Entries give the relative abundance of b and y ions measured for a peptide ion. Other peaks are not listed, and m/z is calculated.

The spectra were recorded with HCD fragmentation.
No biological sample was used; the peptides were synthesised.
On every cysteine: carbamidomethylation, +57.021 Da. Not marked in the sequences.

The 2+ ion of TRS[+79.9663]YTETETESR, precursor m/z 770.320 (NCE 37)
175.1190 340 y1
258.1561 300 b2
262.1510 999 y2
391.1936 60 y3
425.1544 90 b3
492.2412 350 y4
621.2839 90 y5
722.3315 370 y6
818.3080 50 b6
851.3741 230 y7
952.4218 370 y8
1048.3983 40 b8
1115.4851 490 y9
1282.4835 30 y10

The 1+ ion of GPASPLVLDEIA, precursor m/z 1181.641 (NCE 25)
226.1186 20 b3
313.1506 70 b4
523.2875 240 b6
622.3559 799 b7
659.3610 40 y6
735.4399 569 b8
850.4669 400 b9
869.4979 480 y8
956.5299 80 y9
979.5095 649 b10
1092.5935 999 b11

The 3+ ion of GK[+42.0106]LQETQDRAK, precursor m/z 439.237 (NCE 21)
228.1343 100 b2
341.2183 20 b3
424.2170 10 y7^2
488.2463 190 y8^2
544.7884 999 y9^2
847.4268 10 y7

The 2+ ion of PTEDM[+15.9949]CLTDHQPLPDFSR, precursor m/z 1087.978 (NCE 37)
175.1190 190 y1
199.1077 130 b2
409.2194 519 y3
443.1772 200 b4
621.2991 509 y5
734.3832 80 y6
831.4359 999 y7
959.4945 110 y8
1096.5535 390 y9
1211.5803 160 y10
1312.6281 190 y11

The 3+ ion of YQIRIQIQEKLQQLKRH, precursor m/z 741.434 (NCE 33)
156.0768 999 y1
292.1292 500 b2
312.1779 289 y2
401.7321 237 b6^2
440.2728 263 y3
458.2742 105 b7^2
461.7827 184 y7^2
522.3035 105 b8^2
525.8302 237 y8^2
553.3569 263 y4
561.3143 184 b4
674.3984 158 b5
681.4155 579 y5
707.4142 579 b11^2
771.4435 131 b12^2
802.4570 631 b6
809.4741 920 y6
831.4941 105 y13^2
835.4728 53 b13^2
892.0149 53 b14^2
915.5411 605 b7
922.5581 762 y7
966.0867 210 y15^2
1034.1129 237 b16^2
1043.5996 736 b8
1050.6531 237 y8
1172.6422 631 b9
1179.6957 184 y9
1300.7372 158 b10
1307.7543 79 y10

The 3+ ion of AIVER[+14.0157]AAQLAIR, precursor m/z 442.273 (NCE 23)
185.1284 70 b2
359.2401 20 y3
456.7905 20 y8^2
472.3242 40 y4
521.3118 130 y9^2
570.8460 999 y10^2
600.3828 20 y5
627.3881 40 y11^2
853.4890 10 b8

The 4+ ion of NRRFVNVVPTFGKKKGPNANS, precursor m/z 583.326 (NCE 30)
106.0499 143 y1
220.0928 285 y2
443.7539 285 b7^2
493.2881 714 b8^2
541.8145 285 b9^2
548.6546 285 b14^3
553.3055 428 y16^3
574.3209 285 b4
591.3529 285 b15^3
592.3384 999 b10^2
665.8726 285 b11^2
673.3647 143 y13^2
680.7253 285 b18^3
694.3833 428 b12^2
704.4044 856 b19^3
742.4186 143 b20^3
758.4308 143 b13^2

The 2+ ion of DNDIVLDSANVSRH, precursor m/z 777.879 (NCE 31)
156.0768 110 y1
230.0771 130 b2
312.1779 30 y2
345.1041 999 b3
399.2099 90 y3
443.2123 10 y8^2
458.1881 410 b4
498.2783 30 y4
499.7543 40 y9^2
549.2885 80 y10^2
557.2566 160 b5
605.8306 60 y11^2
612.3212 80 y5
663.3441 30 y12^2
670.3406 20 b6
683.3583 100 y6
720.3655 20 y13^2
770.3904 310 y7
885.4173 460 y8
998.5014 669 y9
1097.5698 500 y10
1156.5481 10 b11
1210.6538 30 y11
1325.6808 20 y12
1399.6812 30 b13

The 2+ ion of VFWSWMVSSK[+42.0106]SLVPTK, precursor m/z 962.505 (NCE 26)
147.1128 30 y1
247.1441 50 b2
248.1605 40 y2
345.2133 999 y3
433.2234 50 b3
444.2816 150 y4
520.2554 60 b4
644.3978 50 y6
814.5033 30 y7
837.3752 110 b6
901.5353 110 y8
936.4437 50 b7
988.5673 380 y9
1087.6357 310 y10
1218.6763 310 y11
1404.7555 50 y12
1491.7876 130 y13

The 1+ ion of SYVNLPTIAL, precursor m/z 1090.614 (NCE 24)
251.1026 10 b2
316.2231 20 y3
464.2140 70 b4
514.3235 999 y5
577.2980 390 b5
627.4076 90 y6
674.3508 30 b6
741.4505 60 y7
775.3985 90 b7
840.5189 20 y8
888.4825 529 b8
959.5197 300 b9

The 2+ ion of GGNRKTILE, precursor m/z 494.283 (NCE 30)
115.0502 20 b2
148.0604 260 y1
261.1445 639 y2
307.6721 70 b6^2
364.2141 519 b7^2
385.1942 60 b4
420.7561 999 b8^2
437.2613 30 y7^2
513.2892 160 b5
614.3369 220 b6
727.4210 649 b7
840.5050 110 b8

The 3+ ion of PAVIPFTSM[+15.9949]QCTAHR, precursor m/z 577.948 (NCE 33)
156.5926 10 y2^2
169.0972 779 b2
175.1190 350 y1
268.1656 929 b3
312.1779 110 y2
322.6503 20 y5^2
381.2496 190 b4
383.2150 100 y3
460.1973 60 y7^2
478.3024 60 b5
484.2627 120 y4
503.7133 80 y8^2
554.2371 150 y9^2
625.3708 50 b6
627.7714 90 y10^2
644.2933 569 y5
676.2977 999 y11^2
726.4185 40 b7
732.8398 300 y12^2
772.3519 200 y6
782.3740 30 y13^2
813.4505 20 b8
817.8925 20 y14^2
919.3873 50 y7
1006.4193 120 y8
1107.4670 120 y9
1254.5354 50 y10
1351.5881 60 y11